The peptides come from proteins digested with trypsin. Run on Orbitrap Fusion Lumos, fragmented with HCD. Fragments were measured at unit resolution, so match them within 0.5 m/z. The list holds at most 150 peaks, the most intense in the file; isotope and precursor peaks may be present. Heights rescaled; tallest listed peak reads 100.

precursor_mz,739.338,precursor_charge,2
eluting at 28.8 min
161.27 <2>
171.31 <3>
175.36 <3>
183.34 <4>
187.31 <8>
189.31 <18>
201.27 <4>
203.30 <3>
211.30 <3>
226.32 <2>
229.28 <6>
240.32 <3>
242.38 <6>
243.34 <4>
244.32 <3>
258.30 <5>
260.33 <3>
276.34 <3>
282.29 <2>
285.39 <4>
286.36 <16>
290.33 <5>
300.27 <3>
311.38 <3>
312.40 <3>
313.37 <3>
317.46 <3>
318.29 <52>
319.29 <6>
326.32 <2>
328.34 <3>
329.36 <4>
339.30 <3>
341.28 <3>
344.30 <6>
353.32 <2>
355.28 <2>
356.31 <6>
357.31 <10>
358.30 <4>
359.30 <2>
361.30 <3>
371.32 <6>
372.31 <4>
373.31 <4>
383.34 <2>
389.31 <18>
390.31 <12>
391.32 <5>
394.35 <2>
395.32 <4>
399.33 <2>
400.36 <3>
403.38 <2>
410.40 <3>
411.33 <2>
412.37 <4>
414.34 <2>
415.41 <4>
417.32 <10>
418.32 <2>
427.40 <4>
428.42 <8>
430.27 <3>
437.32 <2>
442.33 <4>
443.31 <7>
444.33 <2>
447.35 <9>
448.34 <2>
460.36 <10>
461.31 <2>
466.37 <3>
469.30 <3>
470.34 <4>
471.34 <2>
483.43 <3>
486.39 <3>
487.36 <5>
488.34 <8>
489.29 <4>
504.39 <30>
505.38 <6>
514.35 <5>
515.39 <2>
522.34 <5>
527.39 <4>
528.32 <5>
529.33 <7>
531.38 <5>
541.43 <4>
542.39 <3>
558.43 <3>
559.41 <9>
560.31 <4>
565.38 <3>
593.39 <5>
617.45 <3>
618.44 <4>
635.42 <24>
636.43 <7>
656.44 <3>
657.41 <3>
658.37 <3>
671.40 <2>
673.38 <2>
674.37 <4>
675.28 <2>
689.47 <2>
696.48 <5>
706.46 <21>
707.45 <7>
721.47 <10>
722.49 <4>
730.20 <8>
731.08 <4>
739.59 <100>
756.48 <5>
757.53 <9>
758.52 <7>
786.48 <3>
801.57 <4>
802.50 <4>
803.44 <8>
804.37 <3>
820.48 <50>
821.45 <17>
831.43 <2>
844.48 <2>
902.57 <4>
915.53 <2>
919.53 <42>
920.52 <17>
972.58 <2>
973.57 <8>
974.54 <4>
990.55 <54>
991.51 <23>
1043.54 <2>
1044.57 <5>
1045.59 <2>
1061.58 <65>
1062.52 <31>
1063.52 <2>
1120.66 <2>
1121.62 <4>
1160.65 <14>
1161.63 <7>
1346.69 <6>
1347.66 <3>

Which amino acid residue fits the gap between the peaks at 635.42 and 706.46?
The distance between the peaks is 71.04, which fits the residue mass of alanine (A), 71.04.

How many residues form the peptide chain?
Its length is 15 residues.

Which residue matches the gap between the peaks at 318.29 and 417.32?
They sit 99.03 apart, and that matches valine (V) (residue mass 99.07).

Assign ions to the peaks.
276.34 -> y2, 390.31 -> y3, 447.35 -> y4, 504.39 -> y5, 635.42 -> y6, 706.46 -> y7, 820.48 -> y8, 919.53 -> y9, 990.55 -> y10, 1061.58 -> y11, 1160.65 -> y12, 1346.69 -> y14, 189.31 -> b2, 318.29 -> b3, 417.32 -> b4, 488.34 -> b5, 559.41 -> b6, 658.37 -> b7, 258.30 -> y2-H2O, 430.27 -> y4-NH3, 486.39 -> y5-H2O, 802.50 -> y8-H2O, 803.44 -> y8-NH3, 902.57 -> y9-NH3, 972.58 -> y10-H2O, 973.57 -> y10-NH3, 1044.57 -> y11-NH3, 300.27 -> b3-H2O, 399.33 -> b4-H2O, 470.34 -> b5-H2O, 541.43 -> b6-H2O, 161.27 -> a2, 290.33 -> a3, 389.31 -> a4, 460.36 -> a5 or y9^2, 418.32 -> b4 13C, 448.34 -> y4 13C, 505.38 -> y5 13C, 560.31 -> b6 13C, 636.43 -> y6 13C, 707.45 -> y7 13C, 804.37 -> y8-NH3 13C, 821.45 -> y8 13C, 920.52 -> y9 13C, 991.51 -> y10 13C, 1045.59 -> y11-NH3 13C, 1062.52 -> y11 13C, 1161.63 -> y12 13C, 1347.66 -> y14 13C

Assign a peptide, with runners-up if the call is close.
MGEVAAVNAMGGNEK
Confidence: 90%

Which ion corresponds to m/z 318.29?
m/z 318.29 = b3; the first 3 residues (MGE), charge 1+.

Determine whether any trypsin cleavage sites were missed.
No, none.

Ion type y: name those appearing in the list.
y2, y3, y4, y5, y6, y7, y8, y9, y10, y11, y12 and y14.

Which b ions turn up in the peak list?
b2, b3, b4, b5, b6 and b7.